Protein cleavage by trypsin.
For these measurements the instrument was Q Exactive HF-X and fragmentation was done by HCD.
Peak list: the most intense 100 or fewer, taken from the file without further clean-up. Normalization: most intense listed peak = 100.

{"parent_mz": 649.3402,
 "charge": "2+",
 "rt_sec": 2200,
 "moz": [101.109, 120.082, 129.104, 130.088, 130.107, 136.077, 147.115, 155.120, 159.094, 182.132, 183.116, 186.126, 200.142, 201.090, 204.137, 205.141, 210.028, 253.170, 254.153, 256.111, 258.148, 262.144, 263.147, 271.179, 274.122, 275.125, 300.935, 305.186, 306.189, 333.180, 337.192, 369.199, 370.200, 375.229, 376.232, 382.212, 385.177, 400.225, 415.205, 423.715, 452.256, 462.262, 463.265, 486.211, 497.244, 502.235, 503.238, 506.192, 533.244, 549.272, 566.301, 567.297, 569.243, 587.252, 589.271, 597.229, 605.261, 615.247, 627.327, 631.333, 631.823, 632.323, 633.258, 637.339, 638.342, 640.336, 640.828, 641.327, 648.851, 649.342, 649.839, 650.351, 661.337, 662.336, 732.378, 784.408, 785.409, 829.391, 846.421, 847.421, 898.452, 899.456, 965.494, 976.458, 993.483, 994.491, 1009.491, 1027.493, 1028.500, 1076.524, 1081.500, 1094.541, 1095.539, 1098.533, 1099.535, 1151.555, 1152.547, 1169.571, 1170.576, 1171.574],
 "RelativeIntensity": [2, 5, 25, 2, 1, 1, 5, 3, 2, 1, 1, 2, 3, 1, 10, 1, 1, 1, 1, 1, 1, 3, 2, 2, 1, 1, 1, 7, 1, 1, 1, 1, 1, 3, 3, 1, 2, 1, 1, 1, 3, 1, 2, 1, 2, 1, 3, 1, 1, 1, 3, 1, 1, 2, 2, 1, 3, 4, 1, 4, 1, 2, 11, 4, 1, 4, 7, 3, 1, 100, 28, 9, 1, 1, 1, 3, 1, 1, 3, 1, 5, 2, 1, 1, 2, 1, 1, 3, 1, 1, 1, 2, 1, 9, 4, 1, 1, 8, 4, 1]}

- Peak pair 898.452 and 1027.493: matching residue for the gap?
  The gap is 129.041, which matches glutamate (E), residue mass 129.043.

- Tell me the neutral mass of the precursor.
  Applying (m/z − 1.00728) × 2 yields 1296.666 Da.

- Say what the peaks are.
  y1 = 147.115 | y2 = 204.137 | y3 = 305.186 | y4 = 452.256 | y5 = 566.301 | y6 = 637.339 | y7 = 784.408 | y8 = 898.452 | y9 = 1027.493 | y10 = 1098.533 | y11 = 1169.571 | b2 = 200.142 | b3 = 271.179 | b4 = 400.225 | b6 = 661.337 | b7 = 732.378 | b8 = 846.421 | b8++ = 423.715 | b9 = 993.483 | b9++ = 497.244 | b10 = 1094.541 | b11 = 1151.555 | y1-H2O = 129.104 | y1-NH3 = 130.088 | y2-H2O = 186.126 | y5-NH3 = 549.272 | y9-H2O = 1009.491 | y10-NH3 = 1081.500 | b2-H2O = 182.132 | b2-NH3 = 183.116 | b3-H2O = 253.170 | b3-NH3 = 254.153 | b4-H2O = 382.212 | b8-NH3 = 829.391 | b8-NH3++ = 415.205 | b9-NH3 = 976.458 | b10-H2O = 1076.524 | a1 = 101.109 | a9 = 965.494 | prec-H2O++ = 640.336 | prec-NH3++ = 640.828 | prec++ = 649.342 | AE internal = 201.090 | immonium F = 120.082 | y1-H2O isotope = 130.107 | y2 isotope = 205.141 | y3 isotope = 306.189 | y6 isotope = 638.342 | prec-NH3++ isotope = 641.327 | prec++ isotope = 649.839 | b6 isotope = 662.336 | y7 isotope = 785.409 | b8 isotope = 847.421 | y8 isotope = 899.456 | b9 isotope = 994.491 | y9 isotope = 1028.500 | b10 isotope = 1095.539 | y10 isotope = 1099.535 | y11 isotope = 1170.576 | y11 2nd isotope = 1171.574

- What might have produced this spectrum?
  #1 KAAENFANFTGK: 0.99

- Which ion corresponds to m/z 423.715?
  m/z 423.715 is b8++: the first 8 residues (KAAENFAN), charge 2+.

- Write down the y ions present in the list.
  y1, y2, y3, y4, y5, y6, y7, y8, y9, y10 and y11.

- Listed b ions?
  b2, b3, b4, b6, b7, b8, b9, b10 and b11.